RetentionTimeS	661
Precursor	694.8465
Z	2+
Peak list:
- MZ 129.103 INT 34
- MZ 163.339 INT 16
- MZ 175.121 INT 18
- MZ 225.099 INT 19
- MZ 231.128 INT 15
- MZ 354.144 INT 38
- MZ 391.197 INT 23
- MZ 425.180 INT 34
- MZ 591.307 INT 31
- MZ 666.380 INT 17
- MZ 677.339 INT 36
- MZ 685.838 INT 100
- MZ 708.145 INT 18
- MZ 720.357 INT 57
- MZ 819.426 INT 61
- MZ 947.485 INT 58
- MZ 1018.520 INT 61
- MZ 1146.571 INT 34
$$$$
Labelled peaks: y1+ (175.121), y3+ (391.197), y5+ (591.307), y6+ (720.357), y7+ (819.426), y8+ (947.485), y9+ (1018.520), y10+ (1146.571), b2-H2O+ (225.099), b3-NH3+ (354.144), b4-NH3+ (425.180), precursor-H2O++ (685.838)
Putative IDs:
#1 QNQAQVESLSER - 99%
Modifications: none | Formula: C55H93N19O23 | Calculated monoisotopic mass: 1387.6692 Da | Mass error: +6.7 ppm | Matched intensity: 80% | Species: Acididesulfobacillus acetoxydans

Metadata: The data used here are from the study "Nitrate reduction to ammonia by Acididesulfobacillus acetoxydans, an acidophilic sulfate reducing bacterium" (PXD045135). The sample analysed here came from Acididesulfobacillus acetoxydans. Sample details: strain: DSM 29876; material: cells; medium: anoxic basal medium with glycerol and yeast extract; time: mid-exponential phase; treatment: nitrate as electron acceptor (20 mM nitrate). Protease: trypsin. Instrument: Orbitrap Exploris 480, HCD.